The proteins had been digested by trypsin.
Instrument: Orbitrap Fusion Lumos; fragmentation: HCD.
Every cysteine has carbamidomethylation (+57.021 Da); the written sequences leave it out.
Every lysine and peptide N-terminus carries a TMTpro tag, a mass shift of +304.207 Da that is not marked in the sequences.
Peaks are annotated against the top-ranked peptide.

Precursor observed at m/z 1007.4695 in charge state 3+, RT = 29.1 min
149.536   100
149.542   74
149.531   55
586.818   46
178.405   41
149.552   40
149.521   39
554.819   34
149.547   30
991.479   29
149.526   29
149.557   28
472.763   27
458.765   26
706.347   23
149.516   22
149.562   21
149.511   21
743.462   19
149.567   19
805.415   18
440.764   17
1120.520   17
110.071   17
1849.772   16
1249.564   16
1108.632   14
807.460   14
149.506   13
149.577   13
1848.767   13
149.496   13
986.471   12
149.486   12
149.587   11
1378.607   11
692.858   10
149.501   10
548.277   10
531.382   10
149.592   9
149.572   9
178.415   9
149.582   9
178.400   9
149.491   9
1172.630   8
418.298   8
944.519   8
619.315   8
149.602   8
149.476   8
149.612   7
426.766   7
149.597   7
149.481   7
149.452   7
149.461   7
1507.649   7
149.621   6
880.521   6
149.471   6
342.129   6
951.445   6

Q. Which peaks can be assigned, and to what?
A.
548.277	y5
619.315	y6
706.347	y7
805.415	y8
991.479	y10
1120.520	y11
1249.564	y12
1378.607	y13
1507.649	y14
1848.767	y17
418.298	b1
531.382	b2
807.460	b4
944.519	b5
472.763	b5++
1172.630	b7
586.818	b7++
692.858	b9++
743.462	b4-CH4SO
880.521	b5-CH4SO
1108.632	b7-CH4SO
342.129	int. PDE
110.071	immonium H
1849.772	y17 isotope

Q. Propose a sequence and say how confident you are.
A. LLM[Oxidation]EHLDPDEEEEEGEVSASTNAR (prob. 99%)

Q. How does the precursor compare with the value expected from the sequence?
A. A theoretical m/z of 1007.4702 puts the error at -0.7 ppm.